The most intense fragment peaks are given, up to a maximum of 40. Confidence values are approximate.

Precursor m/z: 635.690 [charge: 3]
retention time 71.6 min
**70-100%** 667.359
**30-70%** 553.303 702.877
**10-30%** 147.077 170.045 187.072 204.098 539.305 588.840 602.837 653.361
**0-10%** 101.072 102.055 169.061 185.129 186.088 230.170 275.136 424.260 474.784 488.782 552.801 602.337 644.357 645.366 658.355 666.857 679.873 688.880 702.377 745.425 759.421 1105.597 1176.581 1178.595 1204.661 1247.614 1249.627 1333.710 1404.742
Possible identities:
- (+229.16)-MK(+229.16)EEEVEALLAGQ: 99%
Modifications: a TMT 6/10/11-plex tag on the N-terminus and a TMT 6/10/11-plex tag on K2
Formula: C77[13C]8H143N17[15N]2O27S
Calculated mass: 1904.0331 Da
Intensity explained: 75%
Cleavages seen: 10 of 12
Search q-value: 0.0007
Source protein: Myosin light chain 1/3, skeletal muscle isoform (Myl1, P05977)
Location: 157-169
Measured neutral mass: 1904.048 Da
Termini: one end was not made by the enzyme
Assignments: 101.072 imm Q, 102.055 imm E, 147.077 y1+, 185.129 internal AL, 186.088 y2-H2O+, 187.072 y2-NH3+, 204.098 y2+, 230.170 whole tag, 275.136 y3+, 424.260 b3++, 488.782 b4++, 553.303 b5++, 602.837 b6++, 658.355 b7-H2O++, 667.359 b7++, 702.877 b8++, 759.421 b9++, 1105.597 b5+, 1204.661 b6+, 1333.710 b7+, 1404.742 b8+

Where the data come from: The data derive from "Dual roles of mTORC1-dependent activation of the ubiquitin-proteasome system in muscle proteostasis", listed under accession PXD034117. Organism(s): Mus musculus. Conditions of this sample: material: skeletal muscle. Protease for the digest: trypsin. The peptides were measured on Q Exactive HF.